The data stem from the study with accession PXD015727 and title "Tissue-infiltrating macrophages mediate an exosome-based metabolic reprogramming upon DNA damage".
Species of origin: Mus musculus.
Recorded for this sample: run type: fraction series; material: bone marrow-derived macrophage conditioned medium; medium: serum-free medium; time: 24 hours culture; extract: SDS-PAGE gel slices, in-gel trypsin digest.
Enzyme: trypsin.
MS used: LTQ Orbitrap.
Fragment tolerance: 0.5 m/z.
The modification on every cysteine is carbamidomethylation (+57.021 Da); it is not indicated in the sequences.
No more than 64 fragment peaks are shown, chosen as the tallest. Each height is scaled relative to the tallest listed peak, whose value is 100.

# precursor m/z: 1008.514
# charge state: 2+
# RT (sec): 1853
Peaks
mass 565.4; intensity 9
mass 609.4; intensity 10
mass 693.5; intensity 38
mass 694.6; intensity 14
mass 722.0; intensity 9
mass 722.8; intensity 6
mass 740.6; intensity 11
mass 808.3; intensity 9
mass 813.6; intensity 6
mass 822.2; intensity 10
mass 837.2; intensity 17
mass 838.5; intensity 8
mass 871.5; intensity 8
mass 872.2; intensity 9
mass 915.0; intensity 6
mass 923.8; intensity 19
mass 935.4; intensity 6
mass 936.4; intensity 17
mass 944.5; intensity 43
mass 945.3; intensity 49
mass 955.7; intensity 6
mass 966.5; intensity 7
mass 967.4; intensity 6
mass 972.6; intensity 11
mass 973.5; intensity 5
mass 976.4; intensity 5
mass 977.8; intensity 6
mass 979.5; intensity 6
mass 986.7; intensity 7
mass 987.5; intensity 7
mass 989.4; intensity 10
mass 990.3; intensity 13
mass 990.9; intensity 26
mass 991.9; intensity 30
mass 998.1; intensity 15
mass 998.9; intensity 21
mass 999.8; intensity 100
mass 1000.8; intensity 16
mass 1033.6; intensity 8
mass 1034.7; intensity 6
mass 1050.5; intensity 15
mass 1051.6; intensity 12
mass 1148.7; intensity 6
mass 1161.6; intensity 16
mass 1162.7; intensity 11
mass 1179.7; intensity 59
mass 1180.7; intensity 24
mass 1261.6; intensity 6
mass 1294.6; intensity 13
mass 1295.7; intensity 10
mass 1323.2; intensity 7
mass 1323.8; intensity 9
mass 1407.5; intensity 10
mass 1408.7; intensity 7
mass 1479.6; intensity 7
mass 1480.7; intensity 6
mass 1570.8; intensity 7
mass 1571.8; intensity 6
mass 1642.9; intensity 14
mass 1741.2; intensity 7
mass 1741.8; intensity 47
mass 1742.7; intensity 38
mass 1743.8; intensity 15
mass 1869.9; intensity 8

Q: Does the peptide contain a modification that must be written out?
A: None.

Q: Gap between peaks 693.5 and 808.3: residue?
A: The spacing comes out at 114.8. That corresponds to aspartate (D), residue mass 115.0.

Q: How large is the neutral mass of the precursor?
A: Using (m/z − 1.00728) × 2, the mass is 2015.013 Da.

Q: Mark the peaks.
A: b5 609.4 | y5 693.5 | y5 13C 694.6 | b12^2 740.6 | y6 808.3 | b7 837.2 | b14^2 871.5 | y14^2 923.8 | b15^2 935.4 | y7 936.4 | b8 966.5 | parent-18^2 999.8 | y8-17 1033.6 | y8-17 13C 1034.7 | y8 1050.5 | y8 13C 1051.6 | y9-18 1161.6 | y9-18 13C 1162.7 | y9 1179.7 | y9 13C 1180.7 | y10 1294.6 | y10 13C 1295.7 | b11 1323.8 | y11 1407.5 | b12 1479.6 | b12 13C 1480.7 | y12 1570.8 | y12 13C 1571.8 | b13 1642.9 | b14 1741.8 | b14 13C 1742.7 | b15 1869.9

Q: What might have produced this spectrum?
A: AVFQYIDENQDRYVKK
How sure: 99%
Competing matches: n/a

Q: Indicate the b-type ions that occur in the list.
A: b5, b7, b8, b11, b12, b13, b14 and b15.